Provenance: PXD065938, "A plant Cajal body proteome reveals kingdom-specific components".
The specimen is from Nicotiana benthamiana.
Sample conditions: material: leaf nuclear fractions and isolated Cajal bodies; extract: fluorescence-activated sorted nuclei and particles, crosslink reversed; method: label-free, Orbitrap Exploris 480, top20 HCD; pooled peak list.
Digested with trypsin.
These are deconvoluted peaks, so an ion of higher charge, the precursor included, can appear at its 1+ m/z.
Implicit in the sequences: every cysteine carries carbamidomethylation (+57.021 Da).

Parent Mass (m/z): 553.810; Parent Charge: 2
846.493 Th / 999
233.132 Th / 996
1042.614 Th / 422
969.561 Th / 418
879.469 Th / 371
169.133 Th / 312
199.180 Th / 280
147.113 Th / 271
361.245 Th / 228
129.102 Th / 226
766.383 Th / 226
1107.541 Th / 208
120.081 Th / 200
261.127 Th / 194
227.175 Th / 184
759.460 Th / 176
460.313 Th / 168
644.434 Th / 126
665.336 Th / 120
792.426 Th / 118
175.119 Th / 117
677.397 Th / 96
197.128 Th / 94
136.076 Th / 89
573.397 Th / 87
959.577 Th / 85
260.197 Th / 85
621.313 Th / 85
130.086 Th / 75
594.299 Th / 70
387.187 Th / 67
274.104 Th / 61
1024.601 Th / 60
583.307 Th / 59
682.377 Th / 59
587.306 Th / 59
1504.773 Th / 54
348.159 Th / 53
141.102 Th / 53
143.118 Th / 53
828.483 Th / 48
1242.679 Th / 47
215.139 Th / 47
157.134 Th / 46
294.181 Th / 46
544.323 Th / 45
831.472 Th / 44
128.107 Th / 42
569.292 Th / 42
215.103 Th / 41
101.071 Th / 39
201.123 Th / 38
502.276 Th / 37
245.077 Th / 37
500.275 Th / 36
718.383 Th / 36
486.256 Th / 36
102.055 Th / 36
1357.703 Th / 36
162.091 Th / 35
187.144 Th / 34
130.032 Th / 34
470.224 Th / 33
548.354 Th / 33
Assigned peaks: 147.113 -> y1 +K, 260.197 -> y2 +L, 361.245 -> y3 +T, 460.313 -> y4 +V, 573.397 -> y5 +I, 644.434 -> y6 +A, 759.460 -> y7 +D, 846.493 -> y8 +S, 959.577 -> y9 +I, 261.127 -> b2 +M[+15.9949]I, 348.159 -> b3 +S, 129.102 -> y1-H2O, 130.086 -> y1-NH3, 828.483 -> y8-H2O, 197.128 -> b2-CH4SO, 470.224 -> b5-CH4SO, 583.307 -> b6-CH4SO, 682.377 -> b7-CH4SO, 233.132 -> a2, 187.144 -> internal-TL-CO, 201.123 -> internal-IS, 215.139 -> internal-TL, 274.104 -> internal-SDA, 387.187 -> internal-ISDA
ID: M[+15.9949]ISDAIVTLK [99%]
Formula: C48H87N11O16S; Monoisotopic mass: 1105.6053 Da; Explained intensity: 50%; Bonds covered: 9 of 9; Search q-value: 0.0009